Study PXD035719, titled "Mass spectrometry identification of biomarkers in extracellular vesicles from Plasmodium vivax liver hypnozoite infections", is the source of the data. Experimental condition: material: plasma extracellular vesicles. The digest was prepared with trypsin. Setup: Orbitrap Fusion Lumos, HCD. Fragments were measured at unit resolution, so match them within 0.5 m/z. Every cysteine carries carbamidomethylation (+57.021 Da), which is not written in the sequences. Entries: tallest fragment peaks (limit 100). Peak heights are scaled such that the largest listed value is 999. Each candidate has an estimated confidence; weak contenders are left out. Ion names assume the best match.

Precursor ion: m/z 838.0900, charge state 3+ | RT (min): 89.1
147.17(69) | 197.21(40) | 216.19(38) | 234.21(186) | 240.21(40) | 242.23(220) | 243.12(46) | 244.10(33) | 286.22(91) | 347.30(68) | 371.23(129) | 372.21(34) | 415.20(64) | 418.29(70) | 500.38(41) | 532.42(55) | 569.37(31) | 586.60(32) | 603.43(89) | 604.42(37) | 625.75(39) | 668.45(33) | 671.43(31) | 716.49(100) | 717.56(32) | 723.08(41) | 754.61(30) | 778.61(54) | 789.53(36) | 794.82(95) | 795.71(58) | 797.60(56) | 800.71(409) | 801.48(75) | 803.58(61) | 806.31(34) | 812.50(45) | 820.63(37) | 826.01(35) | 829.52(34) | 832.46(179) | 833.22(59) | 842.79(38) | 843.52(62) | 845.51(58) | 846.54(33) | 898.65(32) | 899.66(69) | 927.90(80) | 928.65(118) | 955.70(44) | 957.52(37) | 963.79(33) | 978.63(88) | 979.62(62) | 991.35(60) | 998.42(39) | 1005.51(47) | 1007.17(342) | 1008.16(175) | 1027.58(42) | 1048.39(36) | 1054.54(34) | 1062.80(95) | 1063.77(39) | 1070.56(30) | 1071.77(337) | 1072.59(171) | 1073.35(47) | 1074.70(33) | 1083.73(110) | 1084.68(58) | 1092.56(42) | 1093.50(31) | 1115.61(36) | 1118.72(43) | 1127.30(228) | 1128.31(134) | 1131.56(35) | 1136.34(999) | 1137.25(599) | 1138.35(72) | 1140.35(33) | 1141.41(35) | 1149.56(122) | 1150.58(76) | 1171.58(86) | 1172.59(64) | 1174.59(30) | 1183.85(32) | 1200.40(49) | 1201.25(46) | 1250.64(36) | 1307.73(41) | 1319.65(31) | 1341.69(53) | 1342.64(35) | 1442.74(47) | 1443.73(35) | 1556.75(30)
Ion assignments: nothing assigned
Call: unidentified
Precursor neutral mass: 2511.248 Da